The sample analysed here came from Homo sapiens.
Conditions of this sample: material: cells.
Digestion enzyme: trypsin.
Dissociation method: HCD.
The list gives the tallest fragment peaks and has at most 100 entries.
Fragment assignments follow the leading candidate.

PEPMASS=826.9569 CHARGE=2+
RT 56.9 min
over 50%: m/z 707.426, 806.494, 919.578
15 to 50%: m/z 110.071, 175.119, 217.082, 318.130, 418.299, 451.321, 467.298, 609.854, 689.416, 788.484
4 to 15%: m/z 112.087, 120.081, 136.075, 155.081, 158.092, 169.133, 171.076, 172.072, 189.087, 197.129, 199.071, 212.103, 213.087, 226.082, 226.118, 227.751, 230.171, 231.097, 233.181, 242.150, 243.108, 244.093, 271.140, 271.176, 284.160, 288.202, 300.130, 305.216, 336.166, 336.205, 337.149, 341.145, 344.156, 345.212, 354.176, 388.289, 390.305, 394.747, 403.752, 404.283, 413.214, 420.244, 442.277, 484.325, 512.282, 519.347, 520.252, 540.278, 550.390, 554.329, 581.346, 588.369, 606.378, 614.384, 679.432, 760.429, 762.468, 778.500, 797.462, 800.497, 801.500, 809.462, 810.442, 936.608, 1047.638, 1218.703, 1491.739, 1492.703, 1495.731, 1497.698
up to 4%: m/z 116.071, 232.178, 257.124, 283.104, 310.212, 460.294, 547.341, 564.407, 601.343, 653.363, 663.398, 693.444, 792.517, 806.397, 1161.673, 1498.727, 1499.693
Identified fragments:
231.097,y2-H2O
271.140,NGV internal
300.130,QNG internal
305.216,cleaved tag
318.130,y3-H2O
390.305,a1
413.214,LQNG internal
418.299,b1
519.347,b2
588.369,b3-H2O
606.378,b3
679.432,a4
689.416,b4-H2O
707.426,b4
778.500,a5
788.484,b5-H2O
806.494,b5
919.578,b6
1047.638,b7
1161.673,b8
1218.703,b9
Proposed peptide: [+304.2071]-LTSTVLQNGVSET
Chance of being right: 99%
Modifications: a TMTpro tag on the N-terminus | Calculated monoisotopic mass: 1651.8953 Da | Precursor mass error: +2.4 ppm | Matched intensity: 41% | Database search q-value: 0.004 | Order not fixed by the main ion series: V10-T13